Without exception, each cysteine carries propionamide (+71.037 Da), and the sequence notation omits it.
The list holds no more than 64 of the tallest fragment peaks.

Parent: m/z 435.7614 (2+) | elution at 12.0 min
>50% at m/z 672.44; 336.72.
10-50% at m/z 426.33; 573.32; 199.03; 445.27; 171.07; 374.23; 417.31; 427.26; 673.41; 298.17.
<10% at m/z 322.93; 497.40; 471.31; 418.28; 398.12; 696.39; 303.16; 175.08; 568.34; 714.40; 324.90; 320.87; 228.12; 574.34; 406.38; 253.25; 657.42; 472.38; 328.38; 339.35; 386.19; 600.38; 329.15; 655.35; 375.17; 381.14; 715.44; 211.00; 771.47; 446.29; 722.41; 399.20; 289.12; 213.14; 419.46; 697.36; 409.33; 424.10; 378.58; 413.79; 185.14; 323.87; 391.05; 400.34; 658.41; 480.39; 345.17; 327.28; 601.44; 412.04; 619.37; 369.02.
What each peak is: y6 at 672.44, y6^2 at 336.72, b4 at 426.33, y5 at 573.32, b2 at 199.03, y4 at 445.27, a2 at 171.07, y3 at 374.23, b4 isotope at 427.26, y6 isotope at 673.41, b3 at 298.17, b5 at 497.40, b7 at 696.39, y2 at 303.16, y1 at 175.08, b6 at 568.34, y5 isotope at 574.34, y7^2 at 386.19, y6-17 at 655.35, y3 isotope at 375.17, y4 isotope at 446.29, b7 isotope at 697.36
Candidate sequences:
1. VVVQAAQR	99%
Modified residues: none; Chemical formula: C37H67N13O11; Precursor error: -0.1 ppm; Explained intensity: 76%; Bond coverage: 7 of 7; Stretches of unproven order: none

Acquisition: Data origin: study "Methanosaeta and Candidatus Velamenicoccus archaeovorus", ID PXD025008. Metaproteomics of a methanogenic limonene-degrading enrichment culture containing Methanosaeta and the Omnitrophica (OP3) epibiont Candidatus Velamenicoccus archaeovorus, to study its predatory metabolism. Two replicate cultures were split by differential centrifugation into three cell fractions (10kS cells, 100S aggregates, 100S cells), each separated by SDS-PAGE into 10 gel slices. Recorded for this sample: run type: fraction series; organism: Methanosaeta and Candidatus Velamenicoccus archaeovorus (enrichment culture); material: cells; medium: methanogenic medium with limonene as carbon source; extract: 10 000 S pellet (10kS cells); fraction: gel slice 02. The peptides result from digestion with trypsin. Fragmentation by CID; spectra measured on LTQ Orbitrap Velos. Fragment tolerance: 0.5 m/z.